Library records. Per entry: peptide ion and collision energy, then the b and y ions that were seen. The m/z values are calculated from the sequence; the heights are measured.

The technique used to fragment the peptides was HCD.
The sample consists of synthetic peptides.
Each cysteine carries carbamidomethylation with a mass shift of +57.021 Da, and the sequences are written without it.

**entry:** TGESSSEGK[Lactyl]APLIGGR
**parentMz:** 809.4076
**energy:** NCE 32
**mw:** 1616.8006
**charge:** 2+
       m/z  intensity assignment
   159.076       3254         b2
   175.119       1633         y1
   232.140        714         y2
   288.119       2680         b3
   289.162       8627         y3
   375.151       1034         b4
   402.246       2252         y4
   442.272        108      y8^2+
   462.183        657         b5
   468.201        220      b9^2+
   515.330        374         y5
   549.215        421         b6
   612.383       9999         y6
   665.852         79     y13^2+
   678.258        774         b7
   683.420       7055         y7
   735.279        247         b8
   883.536       1760         y8
   935.395        168         b9
   940.557       6303         y9
  1006.432        552        b10
  1069.600       2929        y10
  1103.485         26        b11
  1156.632       4065        y11
  1216.569        220        b12
  1243.664       2203        y12
  1329.653        173        b13
  1330.696       1539        y13
  1459.739         30        y14
  1516.760         77        y15

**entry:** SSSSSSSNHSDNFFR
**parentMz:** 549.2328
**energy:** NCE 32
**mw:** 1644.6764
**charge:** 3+
       m/z  intensity assignment
   175.071       9545         b2
   175.119       1965         y1
   262.103        593         b3
   322.187       1058         y2
   349.135        190         b4
   393.182        185      y6^2+
   461.712       1656      y7^2+
   469.256        616         y3
   518.733       1416      y8^2+
   523.199         41         b6
   562.249       1842      y9^2+
   583.299       2171         y4
   605.765       3674     y10^2+
   649.281       4250     y11^2+
   692.797       5371     y12^2+
   698.326       2051         y5
   724.274        305         b8
   736.313       9999     y13^2+
   779.829       1155     y14^2+
   785.358       5439         y6
   922.417       2024         y7
  1036.459        770         y8
  1063.392         72        b11
  1123.492       1121         y9
  1210.524        402        y10
  1297.556        160        y11

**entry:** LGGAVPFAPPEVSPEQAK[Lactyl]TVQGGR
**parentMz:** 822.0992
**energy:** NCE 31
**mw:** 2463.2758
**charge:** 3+
       m/z  intensity assignment
   171.113        593         b2
   175.119       4362         y1
   228.134       2254         b3
   232.140        586         y2
   289.162       3259         y3
   299.171       5429         b4
   398.240       3188         b5
   409.230        426      y7^2+
   417.220       2873         y4
   444.749         56      y8^2+
   495.293        139         b6
   508.778        516      y9^2+
   516.289       2517         y5
   573.299        144     y10^2+
   617.337       4921         y6
   621.826       1797     y11^2+
   642.361        710         b7
   665.341       1488     y12^2+
   713.398       3896         b8
   779.397        136     y14^2+
   810.451        358         b9
   817.453       5859         y7
   827.923        259     y15^2+
   876.450       9999     y16^2+
   888.490       3235         y8
   924.481        657     b18^2+
   975.004         91     b19^2+
  1016.548       2384         y9
  1024.539         76     b20^2+
  1034.029        183     y19^2+
  1036.546        573        b11
  1135.615         85        b12
  1145.589       1452     b23^2+
  1145.591       1452        y10
  1147.592        292     y22^2+
  1222.647         42        b13
  1242.644       2705        y11
  1329.676       1446        y12
  1448.742         61        b15
  1557.787        121        y14
  1647.838        154        b17
  1654.839        347        y15
  1751.892         45        y16

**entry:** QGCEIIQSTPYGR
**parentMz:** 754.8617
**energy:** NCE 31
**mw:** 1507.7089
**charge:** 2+
       m/z  intensity assignment
   175.119       3447         y1
   186.087       1048         b2
   232.140        584         y2
   346.118       1463         b3
   395.204       1062         y3
   475.161       2617         b4
   492.257       8066         y4
   588.245       1107         b5
   593.304       3254         y5
   662.322         93     y11^2+
   680.336       5781         y6
   690.832         60     y12^2+
   701.329        524         b6
   808.395       7314         y7
   829.387        570         b7
   921.479       9999         y8
  1034.563       1247         y9
  1163.605        109        y10

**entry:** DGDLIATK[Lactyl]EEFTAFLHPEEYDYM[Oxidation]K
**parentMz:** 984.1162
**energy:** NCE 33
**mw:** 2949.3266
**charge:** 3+
       m/z  intensity assignment
   147.113        854         y1
   173.056        818         b2
   288.083       9999         b3
   294.148        796         y2
   401.167       4536         b4
   457.212        988         y3
   508.251        351      b9^2+
   514.251        779         b5
   545.724        193      y8^2+
   572.238        473         y4
   585.288        301         b6
   735.302        381         y5
   864.344        297         y6
   968.427        321     y15^2+
  1090.440       2829         y8
  1133.006        240     y17^2+
  1183.530        567     y18^2+
  1219.049        634     y19^2+
  1227.499       1500         y9
  1340.583        372        y10
  1487.651        695        y11
  1558.688        600        y12
  1659.736        359        y13
  1806.804        287        y14

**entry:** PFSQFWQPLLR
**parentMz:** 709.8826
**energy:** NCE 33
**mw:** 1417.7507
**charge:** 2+
       m/z  intensity assignment
   175.119       1526         y1
   245.128       3293         b2
   288.203        449         y2
   332.160       1697         b3
   401.287        204         y3
   460.219       1147         b4
   498.340       4719         y4
   607.287        715         b5
   626.398       2507         y5
   793.367        228         b6
   812.478       5912         y6
   921.425        288         b7
   959.546       5497         y7
  1087.605       2418         y8
  1174.637       9999         y9
  1321.705       2934        y10

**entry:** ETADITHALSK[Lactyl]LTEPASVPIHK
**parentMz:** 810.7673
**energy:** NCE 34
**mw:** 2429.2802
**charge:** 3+
       m/z  intensity assignment
   147.113       1437         y1
   231.098       1074         b2
   284.172       2859         y2
   417.162        383         b4
   424.753       2846      y8^2+
   494.309       8251         y4
   593.377        594         y5
   620.314        287     b11^2+
   631.293        176         b6
   680.409       1509         y6
   727.380        395     b13^2+
   751.446       1588         y7
   768.352        470         b7
   839.389       1682         b8
   848.499       9999         y8
   900.504        877     y16^2+
   952.473       2683         b9
   977.541       1291         y9
  1039.505       1938        b10
  1078.589       2102        y10
  1191.673        434        y11
  1239.622       1733        b11
  1352.706       1050        b12
  1453.753        240        b13
  1582.796        518        b14

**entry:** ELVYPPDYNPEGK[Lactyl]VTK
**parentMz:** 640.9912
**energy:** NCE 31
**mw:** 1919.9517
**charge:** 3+
       m/z  intensity assignment
   147.113       3386         y1
   243.134       9125         b2
   248.160       3830         y2
   274.176        123      y4^2+
   342.202       2822         b3
   347.229       2491         y3
   415.735       8178      y7^2+
   547.345        632         y4
   602.318       2058         b5
   604.366       3398         y5
   660.328       1251     y11^2+
   699.371        424         b6
   708.854       9618     y12^2+
   733.409       1252         y6
   814.398        795         b7
   830.462       9999         y7
   944.505        514         y8
  1091.504         64         b9
  1222.595        209        y10
  1319.648        474        y11

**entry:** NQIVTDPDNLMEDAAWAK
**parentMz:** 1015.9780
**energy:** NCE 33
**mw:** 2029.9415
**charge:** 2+
       m/z  intensity assignment
   147.113       3440         y1
   218.150        909         y2
   243.109       9999         b2
   356.193       5966         b3
   455.261        929         b4
   546.303       1296         y5
  1360.620       2218        y12